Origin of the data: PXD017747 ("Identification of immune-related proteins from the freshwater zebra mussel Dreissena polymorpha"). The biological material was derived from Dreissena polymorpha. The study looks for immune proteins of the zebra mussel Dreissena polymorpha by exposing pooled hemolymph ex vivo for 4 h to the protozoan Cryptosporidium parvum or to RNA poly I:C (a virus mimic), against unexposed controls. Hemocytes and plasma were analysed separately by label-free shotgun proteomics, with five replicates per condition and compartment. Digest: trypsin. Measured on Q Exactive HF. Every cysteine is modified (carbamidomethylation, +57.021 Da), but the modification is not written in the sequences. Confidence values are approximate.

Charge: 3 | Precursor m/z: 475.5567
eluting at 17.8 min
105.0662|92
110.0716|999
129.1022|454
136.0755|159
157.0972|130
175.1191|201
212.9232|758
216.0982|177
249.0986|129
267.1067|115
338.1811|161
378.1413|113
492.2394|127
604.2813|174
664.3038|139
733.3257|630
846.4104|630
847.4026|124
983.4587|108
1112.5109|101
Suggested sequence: PSQEHLEEHYR
Estimated confidence: 99%
Not ruled out: none found
PTMs: none | Theoretical neutral mass: 1423.6480 Da | Explained intensity: 72% | Bonds covered: 8 of 10 | Measured neutral mass: 1423.648 Da
Interpreted peaks: 110.07 (imm H), 136.08 (imm Y), 157.10 (a2), 175.12 (y1), 216.10 (SQ internal), 249.10 (EH-18 internal), 267.11 (EH internal), 338.18 (y2), 492.24 (y7^2+), 604.28 (y4), 664.30 (y10^2+), 733.33 (y5), 846.41 (y6), 983.46 (y7), 1112.51 (y8)